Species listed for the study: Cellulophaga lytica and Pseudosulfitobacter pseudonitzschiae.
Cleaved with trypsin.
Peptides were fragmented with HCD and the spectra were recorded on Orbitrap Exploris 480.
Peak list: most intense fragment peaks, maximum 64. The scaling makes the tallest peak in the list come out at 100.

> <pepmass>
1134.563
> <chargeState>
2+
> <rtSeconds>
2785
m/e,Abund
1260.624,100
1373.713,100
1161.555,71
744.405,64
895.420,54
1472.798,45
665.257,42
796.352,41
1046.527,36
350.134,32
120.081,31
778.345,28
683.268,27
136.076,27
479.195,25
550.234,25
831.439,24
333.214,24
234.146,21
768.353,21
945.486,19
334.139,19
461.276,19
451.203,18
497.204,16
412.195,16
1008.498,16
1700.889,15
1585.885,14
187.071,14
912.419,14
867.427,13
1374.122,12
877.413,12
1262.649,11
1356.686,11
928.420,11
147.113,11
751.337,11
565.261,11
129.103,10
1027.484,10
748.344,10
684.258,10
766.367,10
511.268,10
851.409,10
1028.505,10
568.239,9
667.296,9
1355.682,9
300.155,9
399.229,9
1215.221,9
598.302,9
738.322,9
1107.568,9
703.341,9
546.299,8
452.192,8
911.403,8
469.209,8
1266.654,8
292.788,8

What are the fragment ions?
* 147.11 = y1
* 234.15 = y2
* 333.21 = y3
* 461.28 = y4
* 744.41 = y6
* 831.44 = y7
* 945.49 = y8
* 1046.53 = y9
* 1161.56 = y10
* 1260.62 = y11
* 1373.71 = y12
* 1700.89 = y15
* 187.07 = b2
* 350.13 = b3
* 497.20 = b4
* 568.24 = b5
* 683.27 = b6
* 796.35 = b7
* 895.42 = b8
* 1008.50 = b9
* 1107.57 = b10
* 129.10 = y1-H2O
* 1355.68 = y12-H2O
* 1356.69 = y12-NH3
* 479.20 = b4-H2O
* 550.23 = b5-H2O
* 665.26 = b6-H2O
* 778.35 = b7-H2O
* 877.41 = b8-H2O
* 469.21 = a4
* 768.35 = a7
* 867.43 = a8
* 300.16 = int ADL
* 334.14 = int FAD
* 412.20 = int PWQ
* 511.27 = int PWQV
* 598.30 = int PWQVS
* 120.08 = immonium F
* 136.08 = immonium Y

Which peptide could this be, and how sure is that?
#1 EGYFADLVIVDTNSPWQVSK | 99%

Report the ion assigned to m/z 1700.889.
Assignment for m/z 1700.889: y15, i.e. the last 15 residues (DLVIVDTNSPWQVSK), charge 1+.